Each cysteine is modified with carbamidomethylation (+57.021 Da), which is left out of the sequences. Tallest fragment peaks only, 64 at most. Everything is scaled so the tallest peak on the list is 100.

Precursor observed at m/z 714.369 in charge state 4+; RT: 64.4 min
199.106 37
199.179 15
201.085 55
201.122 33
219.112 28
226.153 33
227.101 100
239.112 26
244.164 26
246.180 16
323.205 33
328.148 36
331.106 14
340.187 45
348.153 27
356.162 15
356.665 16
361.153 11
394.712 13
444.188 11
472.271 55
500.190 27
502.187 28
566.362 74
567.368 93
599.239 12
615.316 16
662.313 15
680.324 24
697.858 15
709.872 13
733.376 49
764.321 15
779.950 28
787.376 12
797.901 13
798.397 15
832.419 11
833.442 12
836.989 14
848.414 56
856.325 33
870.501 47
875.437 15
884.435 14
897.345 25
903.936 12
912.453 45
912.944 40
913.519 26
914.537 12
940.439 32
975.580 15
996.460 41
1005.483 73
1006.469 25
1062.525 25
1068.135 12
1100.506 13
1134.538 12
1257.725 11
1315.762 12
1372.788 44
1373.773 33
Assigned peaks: 323.205 [y4^2], 697.858 [y11^2], 733.376 [y12^2 +A], 797.901 [y13^2 +E], 848.414 [y14^2 +T], 912.453 [y16^2 +GA], 1005.483 [y18^2 +GE], 472.271 [y3-17], 875.437 [y15-17^2], 903.936 [y16-17^2], 996.460 [y18-18^2], 615.316 [b6-18], 709.872 [parent-18^4], 798.397 [y13^2 13C]
Best candidate: MTVSTLVLGEGATEAEISMTSTRWRK
Match probability: 0.90
PTMs: none | Chemical formula: C121H204N34O41S2 | Theoretical neutral mass: 2853.4365 Da | Taxon: Homo sapiens | Observed mass: 2853.447 Da | Order taken from the database: M1-L8, G9-E10, G11-A12, E16-T22, R23-K26

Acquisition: Species sampled: Homo sapiens. Sample conditions: material: urine; method: MStern blot, Q Exactive, 75 min gradient, DDA. The proteins had been digested by trypsin. These are HCD spectra.